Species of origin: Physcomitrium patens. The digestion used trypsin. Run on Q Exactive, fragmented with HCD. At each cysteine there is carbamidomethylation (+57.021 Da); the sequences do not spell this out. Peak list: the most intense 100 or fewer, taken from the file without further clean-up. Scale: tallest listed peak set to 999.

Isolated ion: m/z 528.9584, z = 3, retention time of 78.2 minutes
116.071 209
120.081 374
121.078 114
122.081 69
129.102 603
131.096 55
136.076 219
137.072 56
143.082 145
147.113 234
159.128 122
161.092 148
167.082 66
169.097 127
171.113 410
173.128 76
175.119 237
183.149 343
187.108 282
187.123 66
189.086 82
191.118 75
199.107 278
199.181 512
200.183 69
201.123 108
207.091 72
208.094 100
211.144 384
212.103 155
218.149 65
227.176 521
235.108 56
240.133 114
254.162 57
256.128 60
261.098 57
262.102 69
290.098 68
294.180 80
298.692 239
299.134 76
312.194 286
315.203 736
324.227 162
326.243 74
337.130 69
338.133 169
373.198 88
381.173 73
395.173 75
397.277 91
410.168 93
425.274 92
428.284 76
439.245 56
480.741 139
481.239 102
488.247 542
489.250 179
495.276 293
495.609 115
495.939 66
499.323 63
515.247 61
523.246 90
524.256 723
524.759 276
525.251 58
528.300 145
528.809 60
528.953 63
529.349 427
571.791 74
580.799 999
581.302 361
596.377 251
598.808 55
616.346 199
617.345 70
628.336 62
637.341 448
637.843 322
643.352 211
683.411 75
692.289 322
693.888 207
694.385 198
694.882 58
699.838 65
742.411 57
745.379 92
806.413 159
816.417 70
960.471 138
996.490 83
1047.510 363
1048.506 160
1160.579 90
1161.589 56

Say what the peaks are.
175.119 (y1); 488.247 (y4); 616.346 (y5); 745.379 (y6); 373.198 (y6++); 816.417 (y7); 960.471 (y9); 480.741 (y9++); 1047.510 (y10); 524.256 (y10++); 1160.579 (y11); 580.799 (y11++); 637.341 (y12++); 693.888 (y13++); 742.411 (y14++); 495.276 (y14+++); 199.107 (b2); 312.194 (b3); 425.274 (b4); 515.247 (y10-H2O++); 571.791 (y11-H2O++); 628.336 (y12-H2O++); 294.180 (b3-H2O); 171.113 (a2); 397.277 (a4); 528.953 (precursor+++); 324.227 (internal PLI); 481.239 (y9++ isotope); 489.250 (y4 isotope); 495.609 (y14+++ isotope); 495.939 (y14+++ 2nd isotope); 524.759 (y10++ isotope); 581.302 (y11++ isotope); 617.345 (y5 isotope); 637.843 (y12++ isotope); 694.385 (y13++ isotope); 694.882 (y13++ 2nd isotope); 1048.506 (y10 isotope); 1161.589 (y11 isotope)

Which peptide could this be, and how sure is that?
1) TPLIISGSAEKPSER [confident]